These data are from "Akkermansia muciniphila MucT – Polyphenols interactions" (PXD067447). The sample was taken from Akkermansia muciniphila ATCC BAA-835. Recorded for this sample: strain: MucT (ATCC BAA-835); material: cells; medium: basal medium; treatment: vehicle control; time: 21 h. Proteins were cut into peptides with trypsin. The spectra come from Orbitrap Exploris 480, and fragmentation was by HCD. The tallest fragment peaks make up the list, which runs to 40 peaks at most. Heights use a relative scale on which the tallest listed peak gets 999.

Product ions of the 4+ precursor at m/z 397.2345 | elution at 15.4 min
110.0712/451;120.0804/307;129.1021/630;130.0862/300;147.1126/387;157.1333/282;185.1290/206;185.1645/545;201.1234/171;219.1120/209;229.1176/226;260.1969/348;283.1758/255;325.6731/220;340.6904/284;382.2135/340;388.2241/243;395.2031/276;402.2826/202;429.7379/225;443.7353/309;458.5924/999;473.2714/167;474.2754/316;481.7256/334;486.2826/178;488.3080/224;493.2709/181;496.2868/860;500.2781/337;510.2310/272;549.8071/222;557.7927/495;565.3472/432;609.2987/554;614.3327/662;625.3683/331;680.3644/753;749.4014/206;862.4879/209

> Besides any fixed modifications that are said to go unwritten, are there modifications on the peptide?
The answer is no.

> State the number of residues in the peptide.
The peptide is 13 residues long.

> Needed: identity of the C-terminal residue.
K = lysine.

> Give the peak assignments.
147.1126 = y1 +K; 260.1969 = y2 +L; 488.3080 = y4 +VE; 625.3683 = y5 +H; 458.5924 = y11^3; 496.2868 = y12^3 +I; 862.4879 = b7; 549.8071 = b9^2 +VH; 129.1021 = y1-H2O; 130.0862 = y1-NH3; 185.1645 = a2; 110.0712 = imm H

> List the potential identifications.
VILREHNVHVELK
P(correct): 0.99
Alternative assignments: none

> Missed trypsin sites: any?
Number missed: 1, directly after R4.